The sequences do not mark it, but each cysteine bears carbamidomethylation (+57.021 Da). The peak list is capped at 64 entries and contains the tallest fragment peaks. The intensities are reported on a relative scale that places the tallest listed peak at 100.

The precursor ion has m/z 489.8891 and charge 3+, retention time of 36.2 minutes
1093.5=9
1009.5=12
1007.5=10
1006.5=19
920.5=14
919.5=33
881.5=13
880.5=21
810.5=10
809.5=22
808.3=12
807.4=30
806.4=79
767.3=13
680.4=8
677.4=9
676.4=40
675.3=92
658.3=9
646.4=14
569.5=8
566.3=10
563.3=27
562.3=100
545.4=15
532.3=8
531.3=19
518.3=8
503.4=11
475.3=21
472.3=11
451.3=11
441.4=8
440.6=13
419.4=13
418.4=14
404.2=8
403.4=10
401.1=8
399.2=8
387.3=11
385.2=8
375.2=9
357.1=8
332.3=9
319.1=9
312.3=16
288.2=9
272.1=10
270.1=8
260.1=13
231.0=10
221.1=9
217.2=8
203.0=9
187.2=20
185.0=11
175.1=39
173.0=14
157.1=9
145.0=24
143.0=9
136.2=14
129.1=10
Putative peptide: SGDDSSLMLSYHR
Certainty: 99%
Elemental formula: C60H94N18O23S; Calculated mass: 1466.6460 Da; Error: -0.4 ppm; Explained intensity: 55%; Order taken from the database: S1-G2
Peak annotations:
mz,ion
136.2,Y immonium
145.0,b2
157.1,y1-H2O or y2++
175.1,y1
260.1,b3
312.3,y2
357.1,b4-H2O
375.2,b4
475.3,y3
562.3,y4
563.3,y4 13C
675.3,y5
676.4,y5 13C
806.4,y6
807.4,y6 13C
919.5,y7
920.5,y7 13C
1006.5,y8
1007.5,y8 13C
1093.5,y9

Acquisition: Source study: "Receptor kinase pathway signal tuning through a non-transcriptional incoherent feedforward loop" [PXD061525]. The sample analysed here came from Arabidopsis thaliana. The protein sample was treated with trypsin for digestion. Instrument for these spectra: Orbitrap Fusion. The fragment scans are low resolution (about ±0.5 m/z).